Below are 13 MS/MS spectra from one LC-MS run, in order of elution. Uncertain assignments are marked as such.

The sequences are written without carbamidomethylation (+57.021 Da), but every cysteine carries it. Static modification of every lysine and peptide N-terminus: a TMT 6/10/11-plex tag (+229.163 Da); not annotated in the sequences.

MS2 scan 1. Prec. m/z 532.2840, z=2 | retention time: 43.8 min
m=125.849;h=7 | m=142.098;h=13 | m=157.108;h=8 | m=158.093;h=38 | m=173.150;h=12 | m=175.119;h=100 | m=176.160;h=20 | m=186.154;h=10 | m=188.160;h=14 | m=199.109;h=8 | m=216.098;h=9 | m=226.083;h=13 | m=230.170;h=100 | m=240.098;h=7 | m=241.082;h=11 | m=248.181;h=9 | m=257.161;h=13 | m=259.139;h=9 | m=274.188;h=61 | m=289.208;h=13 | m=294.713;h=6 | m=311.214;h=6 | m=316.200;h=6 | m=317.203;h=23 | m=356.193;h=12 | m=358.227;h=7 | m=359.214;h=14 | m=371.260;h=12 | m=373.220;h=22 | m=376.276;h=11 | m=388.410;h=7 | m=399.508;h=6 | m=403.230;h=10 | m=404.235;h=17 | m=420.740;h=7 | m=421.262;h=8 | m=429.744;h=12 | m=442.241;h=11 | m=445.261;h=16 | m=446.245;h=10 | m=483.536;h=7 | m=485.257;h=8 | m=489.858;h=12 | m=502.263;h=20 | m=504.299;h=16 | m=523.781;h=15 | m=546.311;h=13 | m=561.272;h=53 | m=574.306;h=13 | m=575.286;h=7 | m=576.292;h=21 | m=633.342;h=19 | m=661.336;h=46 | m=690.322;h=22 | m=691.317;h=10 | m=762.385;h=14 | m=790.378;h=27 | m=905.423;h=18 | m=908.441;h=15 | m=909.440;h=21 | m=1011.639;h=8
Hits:
1. SSQEEVR (confidence 50%)
2. something unlisted (confidence 50%)
Neutral mass: 1062.553 Da
Fragment assignments: 175.119 (y1) | 274.188 (y2) | 403.230 (y3) | 317.203 (b1) | 404.235 (b2) | 661.336 (b4) | 790.378 (b5) | 157.108 (y1-18) | 158.093 (y1-17) | 257.161 (y2-17) | 289.208 (a1) | 504.299 (a3) | 633.342 (a4) | 762.385 (a5) | 230.170 (tag ion)

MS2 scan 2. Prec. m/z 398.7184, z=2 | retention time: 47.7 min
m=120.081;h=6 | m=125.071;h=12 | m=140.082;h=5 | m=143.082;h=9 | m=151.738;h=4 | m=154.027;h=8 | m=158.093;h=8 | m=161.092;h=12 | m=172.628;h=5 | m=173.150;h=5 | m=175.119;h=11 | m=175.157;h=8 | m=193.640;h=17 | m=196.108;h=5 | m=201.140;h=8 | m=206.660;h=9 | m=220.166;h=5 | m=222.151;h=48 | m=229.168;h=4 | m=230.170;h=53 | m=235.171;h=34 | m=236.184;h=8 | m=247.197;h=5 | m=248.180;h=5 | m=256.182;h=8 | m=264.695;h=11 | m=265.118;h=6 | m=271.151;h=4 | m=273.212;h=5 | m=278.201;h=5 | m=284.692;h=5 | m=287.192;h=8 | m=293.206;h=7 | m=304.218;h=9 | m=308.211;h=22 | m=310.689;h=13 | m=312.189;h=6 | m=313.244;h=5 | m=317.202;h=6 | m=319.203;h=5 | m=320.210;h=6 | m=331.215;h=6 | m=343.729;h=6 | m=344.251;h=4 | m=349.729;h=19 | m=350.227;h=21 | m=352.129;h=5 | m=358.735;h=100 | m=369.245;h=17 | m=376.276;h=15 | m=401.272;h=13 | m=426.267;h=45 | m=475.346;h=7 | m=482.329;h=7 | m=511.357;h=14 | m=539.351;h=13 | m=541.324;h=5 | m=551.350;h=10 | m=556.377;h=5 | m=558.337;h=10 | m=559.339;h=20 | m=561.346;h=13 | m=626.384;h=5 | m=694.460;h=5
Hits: no peptide assigned
Neutral mass: 795.422 Da

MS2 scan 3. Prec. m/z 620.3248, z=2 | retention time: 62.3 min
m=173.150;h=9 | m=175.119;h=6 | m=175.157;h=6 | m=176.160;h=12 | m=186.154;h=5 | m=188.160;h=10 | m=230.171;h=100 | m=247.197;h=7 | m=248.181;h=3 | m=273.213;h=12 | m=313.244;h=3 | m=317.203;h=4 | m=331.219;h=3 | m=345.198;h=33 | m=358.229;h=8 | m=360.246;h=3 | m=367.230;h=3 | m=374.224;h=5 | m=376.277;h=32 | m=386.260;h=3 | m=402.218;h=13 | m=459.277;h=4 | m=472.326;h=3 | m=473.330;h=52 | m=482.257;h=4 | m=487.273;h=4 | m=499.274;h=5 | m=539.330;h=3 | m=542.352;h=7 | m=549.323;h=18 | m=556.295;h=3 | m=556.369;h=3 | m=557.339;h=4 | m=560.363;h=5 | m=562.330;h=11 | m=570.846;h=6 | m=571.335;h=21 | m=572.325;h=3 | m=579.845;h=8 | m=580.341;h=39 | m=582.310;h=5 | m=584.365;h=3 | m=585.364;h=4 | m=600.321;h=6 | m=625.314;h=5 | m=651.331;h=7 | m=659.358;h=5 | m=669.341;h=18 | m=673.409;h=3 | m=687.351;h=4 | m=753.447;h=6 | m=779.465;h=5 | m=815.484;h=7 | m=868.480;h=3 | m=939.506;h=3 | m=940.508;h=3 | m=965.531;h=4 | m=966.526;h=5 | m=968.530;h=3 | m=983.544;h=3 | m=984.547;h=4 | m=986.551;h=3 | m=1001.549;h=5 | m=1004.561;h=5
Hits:
1. DGPTS[+79.9663]PK (confidence 90%)
2. DGPT[+79.9663]SPK (confidence 10%)
Localization is not certain.
Modifications: phosphorylation on S5 | Neutral mass: 1238.635 Da | Order taken from the database: none
Fragment assignments, taking the likeliest candidate: 376.277 (y1) | 473.330 (y2) | 345.198 (b1) | 402.218 (b2) | 499.274 (b3) | 600.321 (b4) | 542.352 (y3-98) | 582.310 (b4-18) | 669.341 (b5-98) | 317.203 (a1) | 374.224 (a2) | 572.325 (a4) | 571.335 (p-98^2+) | 230.171 (tag ion)

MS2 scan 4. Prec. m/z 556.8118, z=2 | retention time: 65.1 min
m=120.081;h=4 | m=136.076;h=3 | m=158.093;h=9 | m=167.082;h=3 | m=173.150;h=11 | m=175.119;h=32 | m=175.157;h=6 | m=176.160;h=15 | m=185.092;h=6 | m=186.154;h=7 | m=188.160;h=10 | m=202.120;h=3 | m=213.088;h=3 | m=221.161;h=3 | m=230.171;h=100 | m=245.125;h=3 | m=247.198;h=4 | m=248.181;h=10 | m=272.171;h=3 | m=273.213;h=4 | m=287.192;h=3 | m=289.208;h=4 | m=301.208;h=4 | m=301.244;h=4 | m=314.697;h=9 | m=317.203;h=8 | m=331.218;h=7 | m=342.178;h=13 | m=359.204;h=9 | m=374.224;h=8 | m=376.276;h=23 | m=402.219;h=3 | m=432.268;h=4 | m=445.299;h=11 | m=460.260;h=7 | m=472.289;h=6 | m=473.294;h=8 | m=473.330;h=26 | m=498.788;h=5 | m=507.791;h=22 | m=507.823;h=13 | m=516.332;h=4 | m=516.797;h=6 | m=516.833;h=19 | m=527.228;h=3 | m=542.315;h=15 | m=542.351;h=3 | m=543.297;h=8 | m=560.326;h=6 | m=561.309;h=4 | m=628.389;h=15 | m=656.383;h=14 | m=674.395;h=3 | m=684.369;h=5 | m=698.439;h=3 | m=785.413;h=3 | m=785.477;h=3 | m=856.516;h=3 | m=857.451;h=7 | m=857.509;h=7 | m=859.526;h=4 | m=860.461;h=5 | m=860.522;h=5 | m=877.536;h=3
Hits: unassigned
Neutral mass: 1111.609 Da

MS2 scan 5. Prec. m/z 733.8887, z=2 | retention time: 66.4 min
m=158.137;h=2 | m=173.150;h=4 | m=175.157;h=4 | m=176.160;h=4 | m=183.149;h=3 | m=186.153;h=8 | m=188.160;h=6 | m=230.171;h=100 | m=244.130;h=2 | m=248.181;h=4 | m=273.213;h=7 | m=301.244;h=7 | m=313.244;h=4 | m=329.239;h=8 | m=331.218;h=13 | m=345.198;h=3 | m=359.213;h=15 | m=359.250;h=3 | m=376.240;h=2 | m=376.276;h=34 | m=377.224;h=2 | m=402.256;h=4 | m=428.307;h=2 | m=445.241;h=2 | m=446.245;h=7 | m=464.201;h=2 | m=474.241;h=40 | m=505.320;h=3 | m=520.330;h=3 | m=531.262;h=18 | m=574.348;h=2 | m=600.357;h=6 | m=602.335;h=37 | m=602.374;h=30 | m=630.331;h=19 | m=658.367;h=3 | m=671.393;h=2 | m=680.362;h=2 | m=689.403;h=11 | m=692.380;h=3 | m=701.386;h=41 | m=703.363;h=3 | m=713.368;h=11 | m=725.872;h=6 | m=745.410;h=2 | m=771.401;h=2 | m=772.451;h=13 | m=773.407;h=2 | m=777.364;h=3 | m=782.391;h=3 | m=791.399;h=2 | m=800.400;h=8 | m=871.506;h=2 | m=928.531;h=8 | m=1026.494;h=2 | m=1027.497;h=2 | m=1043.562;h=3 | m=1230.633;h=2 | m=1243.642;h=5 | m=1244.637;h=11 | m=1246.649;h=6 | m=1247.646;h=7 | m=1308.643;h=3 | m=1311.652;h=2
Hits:
1. EDGVM[+15.9949]SPEK at M+1 (confidence 90%)
Modifications: oxidation on M5 | Neutral mass: 1465.763 Da (M+1 peak) | Order taken from the database: none
Fragment assignments: 376.276 (y1) | 505.320 (y2) | 602.374 (y3) | 689.403 (y4) | 359.213 (b1) | 474.241 (b2) | 531.262 (b3) | 630.331 (b4) | 777.364 (b5) | 359.250 (y1-17) | 671.393 (y4-18) | 871.506 (y6-64) | 928.531 (y7-64) | 1043.562 (y8-64) | 713.368 (b5-64) | 800.400 (b6-64) | 1026.494 (b8-64) | 331.218 (a1) | 446.245 (a2) | 602.335 (a4) | 701.386 (p-64^2+) | 230.171 (tag ion) | 1027.497 (b8-64 13C)

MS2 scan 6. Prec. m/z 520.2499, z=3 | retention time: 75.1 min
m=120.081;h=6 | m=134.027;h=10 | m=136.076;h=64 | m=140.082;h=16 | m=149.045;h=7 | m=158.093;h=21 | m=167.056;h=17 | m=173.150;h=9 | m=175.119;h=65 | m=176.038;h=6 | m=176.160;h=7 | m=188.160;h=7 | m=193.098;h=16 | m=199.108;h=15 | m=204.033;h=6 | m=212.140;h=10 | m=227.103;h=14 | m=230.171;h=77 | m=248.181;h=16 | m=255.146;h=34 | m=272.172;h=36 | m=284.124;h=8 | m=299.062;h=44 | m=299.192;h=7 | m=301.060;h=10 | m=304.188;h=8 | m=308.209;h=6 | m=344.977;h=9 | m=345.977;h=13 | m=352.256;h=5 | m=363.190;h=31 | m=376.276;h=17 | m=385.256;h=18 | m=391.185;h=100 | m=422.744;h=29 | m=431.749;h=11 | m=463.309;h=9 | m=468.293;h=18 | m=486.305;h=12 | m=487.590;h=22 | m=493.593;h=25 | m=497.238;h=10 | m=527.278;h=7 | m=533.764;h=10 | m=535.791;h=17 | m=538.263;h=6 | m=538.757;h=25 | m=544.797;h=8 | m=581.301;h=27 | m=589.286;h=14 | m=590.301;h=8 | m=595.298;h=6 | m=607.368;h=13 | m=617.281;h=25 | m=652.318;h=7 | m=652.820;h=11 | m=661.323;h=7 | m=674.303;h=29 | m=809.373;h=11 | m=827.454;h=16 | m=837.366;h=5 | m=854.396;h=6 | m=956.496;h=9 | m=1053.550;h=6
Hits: no peptide assigned
Neutral mass: 1557.728 Da

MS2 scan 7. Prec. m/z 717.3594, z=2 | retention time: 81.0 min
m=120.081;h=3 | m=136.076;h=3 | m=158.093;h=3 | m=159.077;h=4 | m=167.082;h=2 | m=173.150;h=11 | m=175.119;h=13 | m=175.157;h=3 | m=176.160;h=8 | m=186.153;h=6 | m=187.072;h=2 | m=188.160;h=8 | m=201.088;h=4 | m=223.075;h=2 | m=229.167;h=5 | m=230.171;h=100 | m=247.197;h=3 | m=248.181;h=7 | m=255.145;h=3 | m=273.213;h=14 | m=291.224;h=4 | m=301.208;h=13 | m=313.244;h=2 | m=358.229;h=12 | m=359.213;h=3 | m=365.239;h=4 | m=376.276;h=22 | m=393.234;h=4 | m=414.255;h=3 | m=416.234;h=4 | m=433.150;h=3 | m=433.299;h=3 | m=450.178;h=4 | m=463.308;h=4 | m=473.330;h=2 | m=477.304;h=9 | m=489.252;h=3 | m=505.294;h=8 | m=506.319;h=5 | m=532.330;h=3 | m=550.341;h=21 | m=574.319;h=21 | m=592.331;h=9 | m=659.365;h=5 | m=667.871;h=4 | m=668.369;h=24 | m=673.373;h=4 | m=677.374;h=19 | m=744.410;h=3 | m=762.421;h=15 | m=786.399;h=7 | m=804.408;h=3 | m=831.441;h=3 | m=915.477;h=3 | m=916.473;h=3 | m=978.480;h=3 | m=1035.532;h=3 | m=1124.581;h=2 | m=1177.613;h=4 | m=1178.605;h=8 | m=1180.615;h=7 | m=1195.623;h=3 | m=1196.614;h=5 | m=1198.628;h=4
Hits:
1. AGFS[+79.9663]PDSSK (confidence 99%)
Modifications: phosphorylation on S4 | Neutral mass: 1432.704 Da | Order taken from the database: P5-D6
Fragment assignments: 376.276 (y1) | 463.308 (y2) | 550.341 (y3) | 762.421 (y5) | 301.208 (b1) | 358.229 (b2) | 505.294 (b3) | 532.330 (y3-18) | 744.410 (y5-18) | 831.441 (y6-98) | 1035.532 (y8-98) | 574.319 (b4-98) | 786.399 (b6-98) | 273.213 (a1) | 477.304 (a3) | 668.369 (p-98^2+) | 120.081 (imm. F) | 230.171 (tag ion)

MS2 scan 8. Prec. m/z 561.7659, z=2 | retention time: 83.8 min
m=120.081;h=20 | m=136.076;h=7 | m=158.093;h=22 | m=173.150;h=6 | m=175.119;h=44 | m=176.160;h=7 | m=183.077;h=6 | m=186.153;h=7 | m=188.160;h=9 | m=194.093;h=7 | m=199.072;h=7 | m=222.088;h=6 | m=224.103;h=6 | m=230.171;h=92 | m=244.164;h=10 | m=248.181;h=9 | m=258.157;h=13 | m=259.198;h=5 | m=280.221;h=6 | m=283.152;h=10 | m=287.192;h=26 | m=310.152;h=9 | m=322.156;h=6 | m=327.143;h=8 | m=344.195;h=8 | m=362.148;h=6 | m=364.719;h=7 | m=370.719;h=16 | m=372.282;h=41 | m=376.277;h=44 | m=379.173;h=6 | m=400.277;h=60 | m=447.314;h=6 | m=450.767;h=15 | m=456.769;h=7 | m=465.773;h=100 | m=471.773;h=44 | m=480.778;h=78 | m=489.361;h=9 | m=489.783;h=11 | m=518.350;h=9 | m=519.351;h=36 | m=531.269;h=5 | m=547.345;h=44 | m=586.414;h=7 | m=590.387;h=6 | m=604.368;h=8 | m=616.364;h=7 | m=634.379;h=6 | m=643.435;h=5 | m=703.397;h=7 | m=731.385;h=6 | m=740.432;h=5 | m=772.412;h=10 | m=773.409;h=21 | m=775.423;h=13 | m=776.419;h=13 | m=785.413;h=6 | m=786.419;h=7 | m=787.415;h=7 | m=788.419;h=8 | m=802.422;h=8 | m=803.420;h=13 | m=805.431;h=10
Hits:
1. GIFSS[+79.9663]M[+15.9949]R (confidence 80%)
2. GIFS[+79.9663]SM[+15.9949]R (confidence 5%)
3. something unlisted (confidence 15%)
Localization is not certain.
Neutral mass: 1121.517 Da
Fragment assignments, taking the likeliest candidate: 175.119 (y1) | 322.156 (y2) | 287.192 (b1) | 400.277 (b2) | 547.345 (b3) | 634.379 (b4) | 158.093 (y1-17) | 258.157 (y2-64) | 616.364 (b4-18) | 703.397 (b5-98) | 259.198 (a1) | 372.282 (a2) | 519.351 (a3) | 120.081 (imm. F) | 230.171 (tag ion)

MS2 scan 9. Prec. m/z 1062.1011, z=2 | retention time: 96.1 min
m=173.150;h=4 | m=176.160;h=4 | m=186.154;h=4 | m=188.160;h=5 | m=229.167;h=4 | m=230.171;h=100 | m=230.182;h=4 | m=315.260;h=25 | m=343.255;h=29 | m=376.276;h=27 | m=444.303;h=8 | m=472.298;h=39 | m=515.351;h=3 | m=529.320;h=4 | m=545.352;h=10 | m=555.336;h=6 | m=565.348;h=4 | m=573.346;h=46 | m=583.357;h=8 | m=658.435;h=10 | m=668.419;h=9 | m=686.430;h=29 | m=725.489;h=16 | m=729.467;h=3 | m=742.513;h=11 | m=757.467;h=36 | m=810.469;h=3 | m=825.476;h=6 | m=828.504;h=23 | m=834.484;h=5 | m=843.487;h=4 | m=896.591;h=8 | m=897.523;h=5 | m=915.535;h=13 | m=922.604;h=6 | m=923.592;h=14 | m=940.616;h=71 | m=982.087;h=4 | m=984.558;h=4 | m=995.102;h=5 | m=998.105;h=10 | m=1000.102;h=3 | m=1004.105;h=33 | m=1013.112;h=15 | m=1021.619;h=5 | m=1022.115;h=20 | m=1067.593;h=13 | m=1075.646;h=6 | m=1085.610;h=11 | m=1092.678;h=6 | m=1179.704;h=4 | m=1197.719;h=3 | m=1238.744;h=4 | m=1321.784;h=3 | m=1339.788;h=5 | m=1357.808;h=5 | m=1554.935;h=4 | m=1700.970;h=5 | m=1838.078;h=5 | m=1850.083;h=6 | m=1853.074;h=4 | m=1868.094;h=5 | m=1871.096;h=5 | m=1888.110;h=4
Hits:
1. IETIAASST[+79.9663]PTPIRK (confidence 85%)
2. IETIAASS[+79.9663]TPTPIRK (confidence 15%)
Localization is not certain.
Modifications: phosphorylation on T9 | Neutral mass: 2122.188 Da | Order taken from the database: S8-T9, P10-T11, P12-R14
Fragment assignments, taking the likeliest candidate: 376.276 (y1) | 742.513 (y4) | 940.616 (y6) | 343.255 (b1) | 472.298 (b2) | 573.346 (b3) | 686.430 (b4) | 757.467 (b5) | 828.504 (b6) | 915.535 (b7) | 515.351 (y2-17) | 725.489 (y4-17) | 922.604 (y6-18) | 923.592 (y6-17) | 1197.719 (y9-98) | 1339.788 (y11-98) | 555.336 (b3-18) | 668.419 (b4-18) | 897.523 (b7-18) | 984.558 (b8-18) | 1085.610 (b9-98) | 825.476 (b14-98^2+) | 315.260 (a1) | 444.303 (a2) | 545.352 (a3) | 658.435 (a4) | 729.467 (a5) | 1013.112 (p-98^2+) | 565.348 (internal PTPIR) | 230.171 (tag ion)

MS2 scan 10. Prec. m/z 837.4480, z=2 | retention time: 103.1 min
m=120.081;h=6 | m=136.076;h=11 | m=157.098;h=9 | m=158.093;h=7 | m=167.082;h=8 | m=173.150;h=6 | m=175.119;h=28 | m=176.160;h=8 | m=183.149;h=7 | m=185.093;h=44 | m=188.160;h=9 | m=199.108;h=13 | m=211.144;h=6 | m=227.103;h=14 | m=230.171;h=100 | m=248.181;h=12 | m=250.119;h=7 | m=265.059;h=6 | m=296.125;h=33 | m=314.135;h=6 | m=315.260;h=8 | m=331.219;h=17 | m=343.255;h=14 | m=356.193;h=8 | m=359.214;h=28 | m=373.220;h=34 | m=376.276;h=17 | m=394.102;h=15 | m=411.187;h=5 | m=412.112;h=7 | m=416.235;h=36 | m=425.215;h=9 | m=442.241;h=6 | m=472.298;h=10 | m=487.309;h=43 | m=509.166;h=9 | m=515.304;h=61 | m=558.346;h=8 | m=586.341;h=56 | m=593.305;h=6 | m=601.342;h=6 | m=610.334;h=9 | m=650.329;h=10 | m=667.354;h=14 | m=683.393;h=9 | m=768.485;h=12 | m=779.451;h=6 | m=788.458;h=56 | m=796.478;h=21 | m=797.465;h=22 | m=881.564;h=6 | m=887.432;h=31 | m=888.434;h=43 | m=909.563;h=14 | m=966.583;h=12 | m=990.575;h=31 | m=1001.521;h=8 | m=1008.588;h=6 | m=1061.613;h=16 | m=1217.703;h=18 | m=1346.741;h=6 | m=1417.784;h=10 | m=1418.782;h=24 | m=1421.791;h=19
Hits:
1. EGVAPLLGPAS[+79.9663]PTR (confidence 99%)
Modifications: phosphorylation on S11 | Neutral mass: 1672.881 Da | Order taken from the database: P9-S11, P12-T13
Fragment assignments: 175.119 (y1) | 373.220 (y3) | 359.214 (b1) | 416.235 (b2) | 515.304 (b3) | 586.341 (b4) | 683.393 (b5) | 796.478 (b6) | 909.563 (b7) | 966.583 (b8) | 158.093 (y1-17) | 356.193 (y3-17) | 442.241 (y4-98) | 610.334 (y6-98) | 667.354 (y7-98) | 990.575 (y10-98) | 1061.613 (y11-98) | 1217.703 (y13-98) | 331.219 (a1) | 487.309 (a3) | 558.346 (a4) | 768.485 (a6) | 881.564 (a7) | 788.458 (p-98^2+) | 157.098 (internal GV) | 183.149 (internal PL-28) | 199.108 (internal PT) | 211.144 (internal PL) | 265.059 (internal S[+79.9663]P) | 230.171 (tag ion)

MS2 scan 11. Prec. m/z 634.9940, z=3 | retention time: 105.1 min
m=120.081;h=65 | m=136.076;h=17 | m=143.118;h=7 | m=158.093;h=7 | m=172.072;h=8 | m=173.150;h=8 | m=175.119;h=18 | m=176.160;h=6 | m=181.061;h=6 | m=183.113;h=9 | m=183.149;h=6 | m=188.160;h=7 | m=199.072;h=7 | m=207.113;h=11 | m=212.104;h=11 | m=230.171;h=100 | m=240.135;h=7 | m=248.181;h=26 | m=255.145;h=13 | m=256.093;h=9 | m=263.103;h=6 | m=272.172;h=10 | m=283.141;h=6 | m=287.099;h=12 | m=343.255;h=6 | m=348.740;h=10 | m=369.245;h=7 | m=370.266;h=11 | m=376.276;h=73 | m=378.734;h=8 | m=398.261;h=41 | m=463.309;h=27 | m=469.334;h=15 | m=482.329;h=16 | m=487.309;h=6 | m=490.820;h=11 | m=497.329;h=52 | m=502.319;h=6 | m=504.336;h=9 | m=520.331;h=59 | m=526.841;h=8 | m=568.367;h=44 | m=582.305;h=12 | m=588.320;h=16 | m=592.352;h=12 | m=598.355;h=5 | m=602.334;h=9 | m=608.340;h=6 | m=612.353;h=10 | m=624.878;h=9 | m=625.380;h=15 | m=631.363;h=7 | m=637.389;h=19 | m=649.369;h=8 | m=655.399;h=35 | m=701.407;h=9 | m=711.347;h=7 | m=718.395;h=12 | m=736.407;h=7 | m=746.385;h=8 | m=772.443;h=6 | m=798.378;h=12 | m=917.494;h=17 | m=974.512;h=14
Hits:
1. PAVAS[+79.9663]FNGLSEGSK at M+1 (confidence 90%)
Modifications: phosphorylation on S5 | Neutral mass: 1901.960 Da (M+1 peak) | Order taken from the database: P1-A2, S5-L9
Fragment assignments: 376.276 (y1) | 463.309 (y2) | 520.331 (y3) | 649.369 (y4) | 736.407 (y5) | 398.261 (b2) | 497.329 (b3) | 568.367 (b4) | 502.319 (y3-18) | 631.363 (y4-18) | 718.395 (y5-18) | 637.389 (b5-98) | 370.266 (a2) | 469.334 (a3) | 172.072 (internal NG) | 120.081 (imm. F) | 230.171 (tag ion)

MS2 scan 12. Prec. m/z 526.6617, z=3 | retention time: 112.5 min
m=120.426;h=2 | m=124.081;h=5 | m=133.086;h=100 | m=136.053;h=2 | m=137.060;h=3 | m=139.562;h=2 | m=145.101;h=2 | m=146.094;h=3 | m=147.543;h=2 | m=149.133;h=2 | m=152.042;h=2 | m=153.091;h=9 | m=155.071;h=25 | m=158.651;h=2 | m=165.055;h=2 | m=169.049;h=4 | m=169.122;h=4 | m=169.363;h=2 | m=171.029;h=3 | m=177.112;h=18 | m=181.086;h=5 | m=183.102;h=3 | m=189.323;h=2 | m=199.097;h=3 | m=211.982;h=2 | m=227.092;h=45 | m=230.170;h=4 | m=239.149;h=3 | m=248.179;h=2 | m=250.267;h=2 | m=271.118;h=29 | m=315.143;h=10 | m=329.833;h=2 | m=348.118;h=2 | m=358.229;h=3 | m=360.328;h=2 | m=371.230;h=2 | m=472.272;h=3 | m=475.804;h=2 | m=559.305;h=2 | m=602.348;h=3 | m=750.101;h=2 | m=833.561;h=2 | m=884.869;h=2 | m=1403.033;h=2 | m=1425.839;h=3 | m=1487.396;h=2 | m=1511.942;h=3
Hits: unidentified
Neutral mass: 1576.963 Da

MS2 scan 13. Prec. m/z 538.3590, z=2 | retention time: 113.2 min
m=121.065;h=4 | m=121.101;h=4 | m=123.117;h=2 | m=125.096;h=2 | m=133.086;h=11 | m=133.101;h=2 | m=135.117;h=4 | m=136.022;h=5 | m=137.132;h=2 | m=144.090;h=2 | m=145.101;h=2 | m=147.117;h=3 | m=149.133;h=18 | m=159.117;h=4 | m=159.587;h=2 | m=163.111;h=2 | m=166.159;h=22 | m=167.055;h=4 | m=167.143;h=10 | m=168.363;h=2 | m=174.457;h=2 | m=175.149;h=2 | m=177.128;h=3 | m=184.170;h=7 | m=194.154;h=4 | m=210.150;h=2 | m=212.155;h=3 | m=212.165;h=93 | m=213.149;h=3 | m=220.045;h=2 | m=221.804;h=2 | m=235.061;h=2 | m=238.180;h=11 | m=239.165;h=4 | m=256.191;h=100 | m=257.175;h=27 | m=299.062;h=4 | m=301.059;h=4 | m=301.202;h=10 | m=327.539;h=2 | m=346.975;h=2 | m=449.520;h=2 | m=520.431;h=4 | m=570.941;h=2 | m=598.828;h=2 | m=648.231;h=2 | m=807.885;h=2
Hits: unassigned
Neutral mass: 1074.703 Da

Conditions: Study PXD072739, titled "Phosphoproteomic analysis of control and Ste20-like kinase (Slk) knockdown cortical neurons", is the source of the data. The sample derives from Mus musculus. Sample details: material: cultured cortical neurons; time: 14-15 days in vitro; medium: Basal Medium Eagle with B-27, FBS, glucose, L-glutamine; extract: phosphopeptide enrichment; mixed conditions: control vector (channels 126-128C) and Slk knockdown shRNA (channels 129N-131). The protease used was trypsin. The spectra come from Q Exactive, and fragmentation was by HCD.